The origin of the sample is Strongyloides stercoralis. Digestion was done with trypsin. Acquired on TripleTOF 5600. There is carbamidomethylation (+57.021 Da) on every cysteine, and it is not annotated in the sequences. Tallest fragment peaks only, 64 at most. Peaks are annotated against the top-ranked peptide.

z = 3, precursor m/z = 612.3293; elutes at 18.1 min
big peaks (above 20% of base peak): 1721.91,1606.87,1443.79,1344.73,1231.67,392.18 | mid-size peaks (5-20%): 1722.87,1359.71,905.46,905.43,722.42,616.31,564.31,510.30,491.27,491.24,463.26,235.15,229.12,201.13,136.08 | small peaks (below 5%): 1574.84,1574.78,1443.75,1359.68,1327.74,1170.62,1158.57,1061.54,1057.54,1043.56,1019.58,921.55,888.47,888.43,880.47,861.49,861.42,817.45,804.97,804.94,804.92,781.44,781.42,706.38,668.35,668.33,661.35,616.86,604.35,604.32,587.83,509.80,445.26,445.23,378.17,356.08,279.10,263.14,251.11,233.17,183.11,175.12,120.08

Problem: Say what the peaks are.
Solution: 175.12 = y1 +R, 564.31 = y4 +FLE, 905.43 = y7 +PED, 1061.54 = y8 +R, 1231.67 = y10 +GL, 1344.73 = y11 +L, 1443.79 = y12 +V, 1606.87 = y13 +Y, 1721.91 = y14 +D, 229.12 = b2 +LD, 392.18 = b3 +Y, 491.24 = b4 +V, 661.35 = b6 +LG, 201.13 = a2, 235.15 = internal YV-CO, 263.14 = internal YV, 120.08 = F immonium, 136.08 = Y immonium

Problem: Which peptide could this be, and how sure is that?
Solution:
1) LDYVLGLRPEDFLER 99%